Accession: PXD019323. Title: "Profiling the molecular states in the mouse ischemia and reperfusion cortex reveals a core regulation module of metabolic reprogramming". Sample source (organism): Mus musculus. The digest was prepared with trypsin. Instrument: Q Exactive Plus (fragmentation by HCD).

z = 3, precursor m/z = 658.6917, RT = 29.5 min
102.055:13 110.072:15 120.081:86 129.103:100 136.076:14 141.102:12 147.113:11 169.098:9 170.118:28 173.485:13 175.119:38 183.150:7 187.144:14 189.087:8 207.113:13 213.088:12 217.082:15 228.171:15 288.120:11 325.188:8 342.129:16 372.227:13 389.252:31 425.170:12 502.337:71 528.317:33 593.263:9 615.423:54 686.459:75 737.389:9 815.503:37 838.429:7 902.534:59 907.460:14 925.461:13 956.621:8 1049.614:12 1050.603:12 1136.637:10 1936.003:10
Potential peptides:
1. VKPAPDETSFSEALLK(+86.04)R - 90%
Modified residues: hydroxyisobutyrylation on K16; Formula: C88H144N22O29; Calculated mass: 1973.0470 Da; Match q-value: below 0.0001; Source protein: Interleukin enhancer-binding factor 2 (Ilf2, Q9CXY6); Organism: Mus musculus; Precursor neutral mass: 1973.053 Da
Peak labels: 175.119 is y1; 389.252 is y2; 502.337 is y3; 615.423 is y4; 686.459 is y5; 815.503 is y6; 902.534 is y7; 1049.614 is y8; 1136.637 is y9; 228.171 is b2; 737.389 is b7; 838.429 is b8; 925.461 is b9; 372.227 is y2-NH3; 907.460 is b9-H2O; 141.102 is int. PA-CO; 169.098 is int. PA; 189.087 is int. TS; 213.088 is int. PD; 217.082 is int. SE; 288.120 is int. SEA; 342.129 is int. PDE; 102.055 is imm E; 120.081 is imm F